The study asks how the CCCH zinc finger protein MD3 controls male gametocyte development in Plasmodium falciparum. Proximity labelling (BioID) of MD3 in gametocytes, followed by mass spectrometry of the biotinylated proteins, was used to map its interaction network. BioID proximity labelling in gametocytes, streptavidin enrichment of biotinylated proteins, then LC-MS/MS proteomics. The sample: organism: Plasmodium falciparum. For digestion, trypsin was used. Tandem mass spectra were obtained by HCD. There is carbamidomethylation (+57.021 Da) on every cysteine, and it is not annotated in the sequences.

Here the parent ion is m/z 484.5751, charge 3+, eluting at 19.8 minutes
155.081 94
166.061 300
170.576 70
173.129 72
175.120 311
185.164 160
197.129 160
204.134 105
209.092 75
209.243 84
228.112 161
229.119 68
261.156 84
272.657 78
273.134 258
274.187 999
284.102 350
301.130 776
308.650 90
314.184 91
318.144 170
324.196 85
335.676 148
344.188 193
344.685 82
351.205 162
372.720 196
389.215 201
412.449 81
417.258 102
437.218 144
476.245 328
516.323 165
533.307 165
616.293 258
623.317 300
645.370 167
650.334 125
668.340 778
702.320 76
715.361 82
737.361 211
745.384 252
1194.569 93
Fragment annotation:
175.120: y1
274.187: y2
308.650: b5^2
389.215: y3
476.245: y4
616.293: b5
623.317: y5
715.361: b6
737.361: y6
Best hit: KKEDDVNFSDVR, very high, 99%
Modified residues: none
Formula: C61H98N18O23
Intensity explained: 31%
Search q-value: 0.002
Observed mass: 1450.703 Da